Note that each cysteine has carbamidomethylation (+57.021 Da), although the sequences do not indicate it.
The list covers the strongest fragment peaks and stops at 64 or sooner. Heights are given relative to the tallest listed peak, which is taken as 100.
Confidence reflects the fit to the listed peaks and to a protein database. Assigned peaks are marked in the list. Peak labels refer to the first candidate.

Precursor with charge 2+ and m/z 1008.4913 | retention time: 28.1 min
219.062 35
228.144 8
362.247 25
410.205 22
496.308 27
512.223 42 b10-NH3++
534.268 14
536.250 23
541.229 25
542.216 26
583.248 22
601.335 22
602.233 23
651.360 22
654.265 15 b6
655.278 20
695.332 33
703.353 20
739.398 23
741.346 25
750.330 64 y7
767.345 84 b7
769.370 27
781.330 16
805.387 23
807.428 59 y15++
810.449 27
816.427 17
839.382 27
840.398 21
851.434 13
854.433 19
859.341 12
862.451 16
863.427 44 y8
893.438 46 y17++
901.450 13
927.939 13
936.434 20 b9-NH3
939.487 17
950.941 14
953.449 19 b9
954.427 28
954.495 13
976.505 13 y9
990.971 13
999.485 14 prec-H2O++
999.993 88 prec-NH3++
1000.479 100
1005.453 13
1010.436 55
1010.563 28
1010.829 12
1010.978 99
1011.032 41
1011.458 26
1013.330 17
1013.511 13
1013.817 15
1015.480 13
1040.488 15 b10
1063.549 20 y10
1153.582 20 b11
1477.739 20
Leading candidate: VMGDHNISVSIISQGSSER
ID confidence: 0.90
Alternative assignments: none
Elemental formula: C82H138N26O31S
Theoretical neutral mass: 2014.9742 Da
Mass error: -3.1 ppm
Bonds covered: 8 of 18
Order taken from the database: V1-M2, G3-D4, H5-N6, S8-V9, S13-R19

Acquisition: The analysed material came from Flavobacterium sp. F52. Sample conditions: strain: DSM2064 (UW101); material: whole cells; medium: minimal A medium with xyloglucan. enzyme=trypsin. The measurements were made on Orbitrap Fusion.